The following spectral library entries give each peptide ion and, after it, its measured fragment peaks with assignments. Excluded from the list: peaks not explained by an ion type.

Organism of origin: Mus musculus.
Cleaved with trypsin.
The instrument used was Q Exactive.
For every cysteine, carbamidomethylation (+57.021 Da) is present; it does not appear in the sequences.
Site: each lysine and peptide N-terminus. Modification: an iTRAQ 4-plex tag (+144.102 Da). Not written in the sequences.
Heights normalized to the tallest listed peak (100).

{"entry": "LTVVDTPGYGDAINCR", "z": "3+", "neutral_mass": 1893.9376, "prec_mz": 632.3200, "MZ": [1122.497,1025.448,968.427,805.363,773.457,755.444,748.340,672.407,562.278,557.379,458.310,449.193,375.168,359.241,258.193,175.119,145.108,136.076], "rel_int": [13.0,39.8,21.9,60.1,15.6,13.6,18.8,58.3,22.0,28.2,53.1,27.0,14.1,23.1,13.1,91.3,65.4,100.0], "annotation": ["y10","y9","y8","y7","b6","b6-H2O","y6","b5","y4","b4","b3","y3","internal PGYG","b2","b1","y1","intact tag","immonium Y"]}
Match probability: 99%

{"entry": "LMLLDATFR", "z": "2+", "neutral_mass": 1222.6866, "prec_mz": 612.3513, "MZ": [966.508,835.468,730.430,722.384,615.405,609.298,502.318,494.272,474.323,406.207,389.234,358.216,322.188,305.160,258.193,245.132,230.198,217.137,175.119,158.092,145.108,120.081,104.053], "rel_int": [87.0,45.1,24.0,38.0,7.4,25.6,35.7,100.0,11.2,6.9,24.9,6.8,8.3,21.1,35.6,12.3,15.8,7.6,57.6,16.8,48.7,55.4,7.3], "annotation": ["y8","y7","b5","y6","b4","y5","b3","y4","a3","y3-NH3","b2","internal MLL","y2","y2-NH3","b1","internal ML","a1","internal ML-CO","y1","y1-NH3","intact tag","immonium F","immonium M"]}
Match probability: 99%